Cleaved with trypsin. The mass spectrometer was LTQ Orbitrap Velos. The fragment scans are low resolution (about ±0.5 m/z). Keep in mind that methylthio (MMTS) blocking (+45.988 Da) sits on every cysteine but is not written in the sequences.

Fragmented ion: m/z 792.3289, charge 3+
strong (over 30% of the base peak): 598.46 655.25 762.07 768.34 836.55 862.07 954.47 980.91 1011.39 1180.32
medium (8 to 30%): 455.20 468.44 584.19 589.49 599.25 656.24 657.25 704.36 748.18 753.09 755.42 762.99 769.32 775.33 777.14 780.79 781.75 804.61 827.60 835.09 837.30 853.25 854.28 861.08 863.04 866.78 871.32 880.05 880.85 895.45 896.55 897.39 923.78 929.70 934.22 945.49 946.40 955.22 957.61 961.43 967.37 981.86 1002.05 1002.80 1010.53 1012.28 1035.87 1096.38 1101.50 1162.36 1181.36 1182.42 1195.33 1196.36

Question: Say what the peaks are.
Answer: 455.20 -> y3+ +CMR, 584.19 -> y4+ +E, 655.25 -> y5+ +A, 768.34 -> y6+ +L, 897.39 -> y7+ +E, 1011.39 -> y8+ +N, 598.46 -> y10++ +PS, 762.07 -> y13++ +PTE, 836.55 -> y14++ +C, 880.05 -> y15++ +S, 954.47 -> y16++ +C, 1096.38 -> y19++ +AVL, 704.36 -> b7+, 853.25 -> b8+ +C, 804.61 -> b15++, 861.08 -> b16++ +L, 656.24 -> y5+ M+1, 769.32 -> y6+ M+1, 854.28 -> b8+ M+1, 1012.28 -> y8+ M+1

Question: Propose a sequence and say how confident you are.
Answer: ALAVLCSCPTEPSNELAECMR
Match probability: 0.99

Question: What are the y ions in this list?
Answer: y3, y4, y5, y6, y7, y8, y10, y13, y14, y15, y16 and y19.

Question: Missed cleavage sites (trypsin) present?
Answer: There are none.